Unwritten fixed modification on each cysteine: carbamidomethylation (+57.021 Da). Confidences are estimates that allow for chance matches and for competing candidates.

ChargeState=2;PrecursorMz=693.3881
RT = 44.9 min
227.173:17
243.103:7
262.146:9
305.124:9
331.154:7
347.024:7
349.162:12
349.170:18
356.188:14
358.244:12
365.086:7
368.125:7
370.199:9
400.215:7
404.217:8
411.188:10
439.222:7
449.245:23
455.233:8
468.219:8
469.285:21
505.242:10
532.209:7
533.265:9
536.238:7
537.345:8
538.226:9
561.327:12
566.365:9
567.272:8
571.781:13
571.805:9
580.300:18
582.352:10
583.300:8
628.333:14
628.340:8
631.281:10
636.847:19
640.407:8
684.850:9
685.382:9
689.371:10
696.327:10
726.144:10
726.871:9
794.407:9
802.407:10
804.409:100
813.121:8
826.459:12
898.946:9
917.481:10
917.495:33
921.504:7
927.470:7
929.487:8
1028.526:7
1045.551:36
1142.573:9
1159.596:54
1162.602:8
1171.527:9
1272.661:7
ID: ILNQIDQIVDSK (prob. 99%)
Mods: none
Calculated monoisotopic mass: 1384.7562 Da
Share of listed intensity explained: 49%
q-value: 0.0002
Taxon: Candidatus Lokiarchaeum
Residues the ladder does not order: I8-V9, D10-K12
Fragment ions: 227.17 [b2], 349.17 [y3], 469.29 [b4], 561.33 [y5], 571.78 [y10-NH3^2+], 580.30 [y10^2+], 582.35 [b5], 628.33 [y11-NH3^2+], 636.85 [y11^2+], 689.37 [y6], 804.41 [y7], 917.50 [y8], 921.50 [b8-NH3], 1028.53 [y9-NH3], 1045.55 [y9], 1142.57 [y10-NH3], 1159.60 [y10], 1272.66 [y11]

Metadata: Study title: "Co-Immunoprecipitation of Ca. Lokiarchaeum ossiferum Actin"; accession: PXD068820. The analysed material came from Candidatus Lokiarchaeum ossiferum. The sample: material: formaldehyde-crosslinked cell lysate; treatment: IgG beads (control); extract: immunoprecipitation, on-bead digest. The sample was digested using trypsin. Mass spectrometer: timsTOF HT.